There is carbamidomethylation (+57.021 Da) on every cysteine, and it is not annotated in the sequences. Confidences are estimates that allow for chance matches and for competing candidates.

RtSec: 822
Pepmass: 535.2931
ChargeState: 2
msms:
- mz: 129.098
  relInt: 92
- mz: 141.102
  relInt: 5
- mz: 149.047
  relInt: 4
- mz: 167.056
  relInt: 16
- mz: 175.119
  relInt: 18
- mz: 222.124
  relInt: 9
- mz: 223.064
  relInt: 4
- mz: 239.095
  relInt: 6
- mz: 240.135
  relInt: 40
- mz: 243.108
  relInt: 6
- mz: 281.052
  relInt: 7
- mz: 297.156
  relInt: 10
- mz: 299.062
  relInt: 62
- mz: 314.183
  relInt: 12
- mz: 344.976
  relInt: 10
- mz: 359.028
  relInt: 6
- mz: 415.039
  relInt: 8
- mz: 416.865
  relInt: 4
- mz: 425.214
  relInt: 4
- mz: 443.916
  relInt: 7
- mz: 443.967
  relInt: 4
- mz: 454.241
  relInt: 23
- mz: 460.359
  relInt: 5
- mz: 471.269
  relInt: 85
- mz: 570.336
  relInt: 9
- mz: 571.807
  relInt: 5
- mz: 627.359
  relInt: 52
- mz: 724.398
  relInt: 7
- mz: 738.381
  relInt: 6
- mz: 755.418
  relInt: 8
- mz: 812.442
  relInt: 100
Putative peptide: EKGQGVPAQR [almost certain]
Precursor mass error: +3.8 ppm
Explained intensity: 59%
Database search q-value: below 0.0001
From protein: Chaperone protein DnaJ (dnaJ, A0A0B7GUY6)
Protein positions: 319-328
Peaks accounted for:
175.119 → y(1)
240.135 → b(2)-H2O
243.108 → int(GQG)
297.156 → b(3)-H2O
314.183 → y(6)++
425.214 → b(4)-H2O
454.241 → y(4)-NH3
471.269 → y(4)
570.336 → y(5)
627.359 → y(6)
738.381 → y(7)-NH3
755.418 → y(7)
812.442 → y(8)

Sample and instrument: Conditions of this sample: material: cell pellet. Proteolysis was carried out with trypsin. Instrument: Q Exactive.